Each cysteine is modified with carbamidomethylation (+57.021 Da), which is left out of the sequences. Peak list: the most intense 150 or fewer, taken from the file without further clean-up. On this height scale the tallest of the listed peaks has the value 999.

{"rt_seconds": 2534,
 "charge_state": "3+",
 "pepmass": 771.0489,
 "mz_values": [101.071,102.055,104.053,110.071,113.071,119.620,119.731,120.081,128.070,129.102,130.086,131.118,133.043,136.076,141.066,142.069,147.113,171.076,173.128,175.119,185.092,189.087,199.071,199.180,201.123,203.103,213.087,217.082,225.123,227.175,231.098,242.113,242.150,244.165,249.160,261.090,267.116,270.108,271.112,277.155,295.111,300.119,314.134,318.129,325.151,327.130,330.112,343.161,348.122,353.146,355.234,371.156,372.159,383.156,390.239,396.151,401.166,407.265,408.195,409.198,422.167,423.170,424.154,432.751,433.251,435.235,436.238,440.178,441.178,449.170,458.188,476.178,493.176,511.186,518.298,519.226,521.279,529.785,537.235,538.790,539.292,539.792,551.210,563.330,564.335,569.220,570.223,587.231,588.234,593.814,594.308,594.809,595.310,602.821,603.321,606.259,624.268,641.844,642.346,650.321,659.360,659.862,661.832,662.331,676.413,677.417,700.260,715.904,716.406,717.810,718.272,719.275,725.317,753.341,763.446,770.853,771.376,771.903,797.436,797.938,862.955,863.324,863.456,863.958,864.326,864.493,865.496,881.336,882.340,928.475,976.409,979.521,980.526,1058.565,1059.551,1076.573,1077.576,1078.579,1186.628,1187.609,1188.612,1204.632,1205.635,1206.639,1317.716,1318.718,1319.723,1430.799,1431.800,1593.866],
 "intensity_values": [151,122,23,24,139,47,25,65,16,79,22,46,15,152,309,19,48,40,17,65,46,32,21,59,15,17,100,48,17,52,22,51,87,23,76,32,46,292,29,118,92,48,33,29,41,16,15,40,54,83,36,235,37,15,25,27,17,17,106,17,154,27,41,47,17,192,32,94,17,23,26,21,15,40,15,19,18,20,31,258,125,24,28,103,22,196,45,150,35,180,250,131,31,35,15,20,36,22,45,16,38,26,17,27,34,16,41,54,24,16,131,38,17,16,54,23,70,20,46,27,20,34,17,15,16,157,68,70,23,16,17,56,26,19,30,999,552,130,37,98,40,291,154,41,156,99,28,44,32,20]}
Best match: (+26)-GGETSEMYLIQPDTSIKPYR (probable, 90%)
Modifications: an acetaldehyde adduct on the N-terminus | Intensity explained: 89% | Observed mass: 2310.125 Da | Residues the ladder does not order: G1-G2, P18-Y19
Peak annotations: 101.071 (immonium Q); 102.055 (immonium E); 104.053 (immonium M); 113.071 (a2); 136.076 (immonium Y); 141.066 (b2); 142.069 (b2 13C); 171.076 (internal-TS-H2O); 173.128 (internal-SI-CO); 175.119 (y1); 185.092 (internal-PD-CO); 189.087 (internal-TS); 199.071 (internal-SE-H2O); 199.180 (internal-LI-CO); 201.123 (internal-SI); 203.103 (internal-ET-CO); 213.087 (internal-PD); 217.082 (internal-SE); 227.175 (internal-LI); 231.098 (internal-ET); 242.113 (a3); 242.150 (internal-IQ); 249.160 (internal-YL-CO); 261.090 (internal-EM); 267.116 (internal-MY-CO); 270.108 (b3); 271.112 (b3 13C); 277.155 (internal-YL); 295.111 (internal-MY); 300.119 (internal-ETS-H2O); 314.134 (internal-PDT); 318.129 (internal-ETS); 330.112 (internal-SEM-H2O); 343.161 (a4); 348.122 (internal-SEM); 353.146 (b4-H2O); 355.234 (internal-LIQ); 371.156 (b4); 372.159 (b4 13C); 390.239 (internal-YLI); 401.166 (internal-PDTS); 408.195 (internal-MYL); 409.198 (internal-MYL 13C); 424.154 (internal-EMY); 432.751 (y7^2); 433.251 (y7^2 13C); 435.235 (y3); 436.238 (y3 13C); 440.178 (b5-H2O); 441.178 (b5-H2O 13C); 449.170 (internal-TSEM); 458.188 (b5); 511.186 (internal-SEMY); 518.298 (internal-YLIQ); 521.279 (internal-MYLI); 529.785 (y9-H2O^2); 537.235 (internal-EMYL); 538.790 (y9^2); 539.292 (y9^2 13C); 539.792 (y9^2 13C2); 563.330 (y4); 564.335 (y4 13C); 569.220 (b6-H2O); 570.223 (b6-H2O 13C); 587.231 (b6); 588.234 (b6 13C); 593.814 (y10-H2O^2); 594.308 (y10-NH3^2); 594.809 (y10-NH3^2 13C); 595.310 (y10-NH3^2 13C2); 602.821 (y10^2); 603.321 (y10^2 13C); 642.346 (internal-PDTSIK); 659.360 (y11^2); 659.862 (y11^2 13C); 676.413 (y5); 677.417 (y5 13C); 700.260 (b7-H2O); 715.904 (y12^2); 716.406 (y12^2 13C); 718.272 (b7); 719.275 (b7 13C); 763.446 (y6); 797.436 (y13^2); 797.938 (y13^2 13C); 862.955 (y14^2); 863.324 (b8-H2O); 863.456 (y14^2 13C); 863.958 (y14^2 13C2); 864.326 (b8-H2O 13C); 864.493 (y7); 865.496 (y7 13C); 881.336 (b8); 882.340 (b8 13C); 976.409 (b9-H2O); 979.521 (y8); 980.526 (y8 13C); 1058.565 (y9-H2O); 1059.551 (y9-NH3); 1076.573 (y9); 1077.576 (y9 13C); 1078.579 (y9 13C2); 1186.628 (y10-H2O); 1187.609 (y10-NH3); 1188.612 (y10-NH3 13C); 1204.632 (y10); 1205.635 (y10 13C); 1206.639 (y10 13C2); 1317.716 (y11); 1318.718 (y11 13C); 1319.723 (y11 13C2); 1430.799 (y12); 1431.800 (y12 13C); 1593.866 (y13)

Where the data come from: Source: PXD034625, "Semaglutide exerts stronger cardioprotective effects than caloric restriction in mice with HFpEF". Source species: Mus musculus. Proteins from plasma digested with trypsin, peptides fractionated offline (Dionex Ultimate 3000), separated by Easy-nLC 1200 and measured on Orbitrap Exploris 480 or Q Exactive HF; DDA library runs, DIA for samples. The sample was digested using trypsin. Method used for fragmentation: HCD.